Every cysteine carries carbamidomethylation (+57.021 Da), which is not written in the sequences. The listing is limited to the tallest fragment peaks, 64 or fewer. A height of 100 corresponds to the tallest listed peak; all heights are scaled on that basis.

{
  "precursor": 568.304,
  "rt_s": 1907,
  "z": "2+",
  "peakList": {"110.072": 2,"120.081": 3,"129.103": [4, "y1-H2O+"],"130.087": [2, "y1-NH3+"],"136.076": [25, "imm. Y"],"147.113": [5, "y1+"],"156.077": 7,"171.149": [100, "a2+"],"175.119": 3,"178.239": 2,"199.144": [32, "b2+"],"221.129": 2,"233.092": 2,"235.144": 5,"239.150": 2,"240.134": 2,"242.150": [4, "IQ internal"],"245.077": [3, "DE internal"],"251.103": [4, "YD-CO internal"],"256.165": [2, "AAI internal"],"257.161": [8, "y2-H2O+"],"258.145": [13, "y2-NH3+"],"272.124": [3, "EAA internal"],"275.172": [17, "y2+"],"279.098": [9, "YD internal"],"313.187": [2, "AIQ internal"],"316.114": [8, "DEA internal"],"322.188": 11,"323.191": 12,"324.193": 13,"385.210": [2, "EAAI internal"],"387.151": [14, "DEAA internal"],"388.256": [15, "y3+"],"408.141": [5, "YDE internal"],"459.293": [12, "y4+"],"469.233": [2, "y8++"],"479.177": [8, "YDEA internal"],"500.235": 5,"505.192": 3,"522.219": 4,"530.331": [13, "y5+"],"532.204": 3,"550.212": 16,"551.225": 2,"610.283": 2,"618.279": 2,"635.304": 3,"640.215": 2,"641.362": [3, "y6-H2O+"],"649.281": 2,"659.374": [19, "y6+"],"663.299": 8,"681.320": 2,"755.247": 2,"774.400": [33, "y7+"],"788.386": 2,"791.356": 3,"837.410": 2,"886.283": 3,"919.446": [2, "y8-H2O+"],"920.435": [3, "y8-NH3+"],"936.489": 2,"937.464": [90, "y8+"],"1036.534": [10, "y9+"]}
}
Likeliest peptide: VVYDEAAIQK
Reliability: 99%
PTMs: none
Bond coverage: 9 of 9
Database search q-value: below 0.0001
Species: Moorella thermoacetica
Measured neutral mass: 1134.593 Da
Residues whose order the peaks leave open: none

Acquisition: The sample is from Moorella thermoacetica ATCC 39073. Recorded for this sample: strain: ATCC 39073. Digestion of the proteins employed trypsin. Precursors were fragmented using HCD; instrument: Orbitrap Fusion Lumos.